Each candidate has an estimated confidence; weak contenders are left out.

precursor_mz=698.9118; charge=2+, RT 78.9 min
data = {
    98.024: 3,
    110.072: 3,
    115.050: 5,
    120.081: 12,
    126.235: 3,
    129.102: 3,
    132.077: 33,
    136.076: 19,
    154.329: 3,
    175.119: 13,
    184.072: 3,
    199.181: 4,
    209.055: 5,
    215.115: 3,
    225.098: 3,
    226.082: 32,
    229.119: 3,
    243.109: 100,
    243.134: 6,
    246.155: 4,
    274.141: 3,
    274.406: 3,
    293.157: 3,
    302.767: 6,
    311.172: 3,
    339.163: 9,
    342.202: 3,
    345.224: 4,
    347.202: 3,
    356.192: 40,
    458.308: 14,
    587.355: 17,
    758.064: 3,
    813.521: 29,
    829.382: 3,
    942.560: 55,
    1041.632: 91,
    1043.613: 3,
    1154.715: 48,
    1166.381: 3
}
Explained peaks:
mz,ion
175.12,y1
246.16,y2
345.22,y3
458.31,y4
587.36,y5
813.52,y7
942.56,y8
1041.63,y9
1154.72,y10
243.11,b2
356.19,b3
225.10,b2-H2O
226.08,b2-NH3
339.16,b3-NH3
215.12,a2
229.12,internal VE
243.13,internal EL
342.20,internal IVE
Best match: NQIVELIEIVAR [high]
Molecular formula: C62H109N17O19
Theoretical neutral mass: 1395.8086 Da
Error: +0.3 ppm
Cleavages seen: 9 of 11
Protein's organism: Drosophila melanogaster
Measured neutral mass: 1395.809 Da

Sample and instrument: Sample: Drosophila melanogaster. Sample details: material: flight muscle. The sample was digested using trypsin. Fragment spectra were generated by HCD and measured on Q Exactive HF.